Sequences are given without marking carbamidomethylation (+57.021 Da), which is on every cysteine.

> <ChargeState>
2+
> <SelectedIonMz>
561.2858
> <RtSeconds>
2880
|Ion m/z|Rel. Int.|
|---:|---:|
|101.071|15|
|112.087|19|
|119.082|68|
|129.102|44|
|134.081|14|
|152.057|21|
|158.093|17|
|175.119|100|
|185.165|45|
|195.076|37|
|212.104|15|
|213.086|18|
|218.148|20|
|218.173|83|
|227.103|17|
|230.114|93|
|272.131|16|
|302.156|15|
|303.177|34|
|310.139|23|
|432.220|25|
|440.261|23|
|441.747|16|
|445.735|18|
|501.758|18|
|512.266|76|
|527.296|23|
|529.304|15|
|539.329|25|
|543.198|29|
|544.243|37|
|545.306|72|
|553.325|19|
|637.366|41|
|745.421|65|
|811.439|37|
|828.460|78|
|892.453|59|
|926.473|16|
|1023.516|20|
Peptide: TQM(ox)SILEQR
Confidence: very high
Modifications: oxidation on M3
Calculated mass: 1120.5547 Da
Cleavages seen: 6 of 8
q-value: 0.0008
From protein: ATP-dependent RNA helicase DHX8 (DHX8, Q14562)
Position in protein: 554-562
Order not fixed by the main ion series: T1-Q2, S4-I5
Ions assigned: y1 +R 175.119, y2 +Q 303.177, y3 +E 432.220, y4 +L 545.306, y6 +SI 745.421, y7 +M(ox) 892.453, b2 +TQ 230.114, y1-17 158.093, y4-18 527.296, y7-64 828.460, y8-18^2 501.758, b2-18 212.104, b2-17 213.086, immonium Q 101.071, immonium R-17 112.087

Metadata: The analysed material came from Homo sapiens. The study maps RNA-binding proteins (the RBPome) of primary T helper cells by UV crosslinking followed by oligo-dT RNA interactome capture and orthogonal organic phase separation. This human RNA interactome capture subset compares UV-crosslinked with non-crosslinked CD4+ T cell blasts cultured under TH0 conditions from separate donors, plus one induced regulatory T cell sample. Recorded for this sample: material: induced regulatory CD4+ T cells; treatment: UV crosslinking; extract: oligo-dT RNA interactome capture eluate, RNase treated. Enzyme: trypsin. Acquired on Q Exactive HF with HCD.